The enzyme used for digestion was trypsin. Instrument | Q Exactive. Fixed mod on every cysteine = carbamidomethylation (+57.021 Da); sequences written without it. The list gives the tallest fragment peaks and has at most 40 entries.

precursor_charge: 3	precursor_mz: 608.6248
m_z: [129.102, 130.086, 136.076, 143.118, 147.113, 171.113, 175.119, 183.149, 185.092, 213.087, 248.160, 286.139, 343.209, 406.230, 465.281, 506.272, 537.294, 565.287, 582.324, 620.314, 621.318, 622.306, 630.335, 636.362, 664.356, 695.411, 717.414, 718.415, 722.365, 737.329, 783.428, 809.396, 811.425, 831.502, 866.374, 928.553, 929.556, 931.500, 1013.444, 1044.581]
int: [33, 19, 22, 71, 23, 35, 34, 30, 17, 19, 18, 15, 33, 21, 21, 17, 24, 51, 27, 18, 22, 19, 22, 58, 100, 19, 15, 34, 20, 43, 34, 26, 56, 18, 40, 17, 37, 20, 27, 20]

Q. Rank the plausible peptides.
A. RGFGFVFFEDTDSATK
P(correct): 0.99

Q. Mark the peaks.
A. 129.10 y1-H2O+, 130.09 y1-NH3+, 147.11 y1+, 248.16 y2+, 406.23 y4+, 537.29 a5+, 565.29 b5+, 622.31 y6+, 636.36 a6+, 664.36 b6+, 737.33 y7+, 783.43 a7+, 811.43 b7+, 866.37 y8+, 1013.44 y9+

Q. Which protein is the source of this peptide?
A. RRM domain-containing protein (A0A8C4DCL0), residues 140 to 155.

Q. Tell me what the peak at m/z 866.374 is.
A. The peak at m/z 866.374 is assigned to y8+, which represents the last 8 residues (EDTDSATK), charge 1+.